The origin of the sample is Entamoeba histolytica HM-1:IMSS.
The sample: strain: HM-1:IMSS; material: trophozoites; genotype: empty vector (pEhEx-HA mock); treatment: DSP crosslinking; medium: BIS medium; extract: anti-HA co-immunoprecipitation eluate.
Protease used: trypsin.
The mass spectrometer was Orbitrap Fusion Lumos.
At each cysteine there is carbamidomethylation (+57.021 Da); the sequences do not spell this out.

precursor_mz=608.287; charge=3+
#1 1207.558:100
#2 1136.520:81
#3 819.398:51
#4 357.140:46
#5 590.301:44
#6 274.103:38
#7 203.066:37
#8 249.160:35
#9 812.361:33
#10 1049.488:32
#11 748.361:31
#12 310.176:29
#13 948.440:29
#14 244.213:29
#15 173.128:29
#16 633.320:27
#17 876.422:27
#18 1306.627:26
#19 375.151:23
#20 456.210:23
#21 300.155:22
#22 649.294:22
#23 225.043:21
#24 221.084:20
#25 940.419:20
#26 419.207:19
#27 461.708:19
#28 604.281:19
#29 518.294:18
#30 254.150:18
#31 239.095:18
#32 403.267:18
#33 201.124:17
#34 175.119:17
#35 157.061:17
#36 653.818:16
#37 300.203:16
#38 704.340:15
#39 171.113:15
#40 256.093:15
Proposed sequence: AASDATVASTEWDDQKK (confident)
PTMs: none
Calculated mass: 1821.8381 Da
Intensity explained: 54%
Bond coverage: 10 of 16
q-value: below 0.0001
Order taken from the database: A1-A5, Q15-K17
Peaks accounted for:
m/z 403.267: y3
m/z 518.294: y4
m/z 633.320: y5
m/z 819.398: y6
m/z 948.440: y7
m/z 1049.488: y8
m/z 1136.520: y9
m/z 1207.558: y10
m/z 604.281: y10²⁺
m/z 1306.627: y11
m/z 653.818: y11²⁺
m/z 704.340: y12²⁺
m/z 171.113: VA internal
m/z 173.128: TV-CO internal
m/z 201.124: TV internal
m/z 203.066: SD internal
m/z 256.093: ASD-H2O internal
m/z 274.103: ASD internal
m/z 375.151: SDAT internal
Probable co-eluting peptide: LYQYTEPM[Oxidation]R, 2+, precursor 608.79. Ions: y1 175.119, y3 419.207, y5 649.294, y6 812.361, y7 940.419